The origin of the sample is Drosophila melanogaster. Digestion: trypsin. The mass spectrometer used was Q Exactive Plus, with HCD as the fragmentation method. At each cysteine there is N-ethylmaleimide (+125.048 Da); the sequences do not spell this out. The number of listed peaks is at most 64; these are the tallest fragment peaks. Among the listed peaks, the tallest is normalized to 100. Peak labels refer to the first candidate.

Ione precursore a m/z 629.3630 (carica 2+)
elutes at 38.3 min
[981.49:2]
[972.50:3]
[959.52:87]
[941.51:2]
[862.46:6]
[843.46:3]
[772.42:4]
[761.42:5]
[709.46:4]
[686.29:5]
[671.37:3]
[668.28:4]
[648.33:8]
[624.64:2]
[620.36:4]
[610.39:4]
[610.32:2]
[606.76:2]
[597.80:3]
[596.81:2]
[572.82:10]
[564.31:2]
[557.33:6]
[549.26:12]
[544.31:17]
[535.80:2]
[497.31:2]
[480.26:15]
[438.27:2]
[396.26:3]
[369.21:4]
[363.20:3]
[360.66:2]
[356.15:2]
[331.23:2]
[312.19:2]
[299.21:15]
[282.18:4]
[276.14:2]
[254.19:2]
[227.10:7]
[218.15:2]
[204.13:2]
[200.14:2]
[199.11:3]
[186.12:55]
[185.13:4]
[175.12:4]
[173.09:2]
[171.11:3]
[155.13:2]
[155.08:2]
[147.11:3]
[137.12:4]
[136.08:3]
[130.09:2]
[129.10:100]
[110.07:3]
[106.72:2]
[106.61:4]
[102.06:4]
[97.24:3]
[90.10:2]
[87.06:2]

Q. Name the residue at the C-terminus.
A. Arginine [R].

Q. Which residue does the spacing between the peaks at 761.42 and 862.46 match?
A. A difference of 101.04 is observed; it matches threonine (T), residue mass 101.05.

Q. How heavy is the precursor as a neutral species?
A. The value is 1256.711 Da, the product of (m/z − 1.00728) and 2.

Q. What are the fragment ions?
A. immonium E (102.06); b(2)+ (171.11); y(1)+ (175.12); int(GK) (186.12); int(PT) (199.11); b(3)-NH3+ (282.18); b(3)+ (299.21); int(PTL) (312.19); y(3)+ (363.20); b(4)+ (396.26); y(9)++ (480.26); b(5)+ (497.31); y(10)-NH3++ (535.80); y(10)++ (544.31); y(5)+ (549.26); y(11)++ (572.82); b(6)+ (610.39); parent-H2O++ (620.36); y(6)+ (648.33); b(7)+ (709.46); y(7)+ (761.42); y(8)+ (862.46); y(9)-H2O+ (941.51); y(9)+ (959.52)

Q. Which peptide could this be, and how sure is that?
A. IGKPTLVGETSR (firm, 99%)